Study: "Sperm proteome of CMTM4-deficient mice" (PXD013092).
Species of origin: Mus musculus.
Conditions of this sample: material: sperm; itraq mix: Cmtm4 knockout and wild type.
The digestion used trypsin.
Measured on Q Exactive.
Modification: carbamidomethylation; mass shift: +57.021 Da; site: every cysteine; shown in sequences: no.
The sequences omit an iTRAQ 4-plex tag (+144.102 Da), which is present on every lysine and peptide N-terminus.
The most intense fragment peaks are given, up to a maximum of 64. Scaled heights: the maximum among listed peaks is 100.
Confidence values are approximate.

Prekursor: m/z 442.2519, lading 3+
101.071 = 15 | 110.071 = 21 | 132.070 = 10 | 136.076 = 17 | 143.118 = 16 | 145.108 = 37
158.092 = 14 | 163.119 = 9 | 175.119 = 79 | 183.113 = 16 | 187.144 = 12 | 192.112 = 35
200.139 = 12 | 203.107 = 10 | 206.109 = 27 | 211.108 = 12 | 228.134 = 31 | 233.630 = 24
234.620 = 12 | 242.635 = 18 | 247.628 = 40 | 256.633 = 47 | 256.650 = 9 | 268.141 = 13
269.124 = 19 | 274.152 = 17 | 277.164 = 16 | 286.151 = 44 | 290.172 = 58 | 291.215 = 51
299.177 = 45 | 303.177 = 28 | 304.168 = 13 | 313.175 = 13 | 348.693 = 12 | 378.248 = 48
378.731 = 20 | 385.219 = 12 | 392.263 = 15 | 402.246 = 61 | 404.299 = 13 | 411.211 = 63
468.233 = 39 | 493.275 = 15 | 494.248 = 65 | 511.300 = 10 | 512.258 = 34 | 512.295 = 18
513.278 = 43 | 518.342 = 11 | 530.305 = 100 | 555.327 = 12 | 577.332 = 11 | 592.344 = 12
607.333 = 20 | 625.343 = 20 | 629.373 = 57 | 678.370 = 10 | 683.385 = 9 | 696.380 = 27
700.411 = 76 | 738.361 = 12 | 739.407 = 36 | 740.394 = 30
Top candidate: EHTLAVQVQR
Confidence in the match: near certain, 99%
Modified residues: only the fixed ones; Formula: C54[13C]3H97N18[15N]O17; Calculated monoisotopic mass: 1323.7381 Da; Matched intensity: 61%; Bond coverage: 9 of 9; Observed mass: 1323.734 Da
Explained peaks: 101.071 (Imm-Q), 110.071 (Imm-H), 145.108 (cleaved tag), 158.092 (y1-NH3), 175.119 (y1), 200.139 (VQ-CO internal), 206.109 (b2 2+), 228.134 (VQ internal), 247.628 (b3-H2O 2+), 256.633 (b3 2+), 274.152 (b1), 286.151 (y2-NH3), 303.177 (y2), 304.168 (b4-H2O 2+), 313.175 (b4 2+), 348.693 (b5 2+), 385.219 (y3-NH3), 402.246 (y3), 411.211 (b2), 494.248 (b3-H2O), 512.258 (b3), 512.295 (y4-H2O), 513.278 (y4-NH3), 530.305 (y4), 607.333 (b4-H2O), 625.343 (b4), 629.373 (y5), 678.370 (b5-H2O), 683.385 (y6-NH3), 696.380 (b5), 700.411 (y6)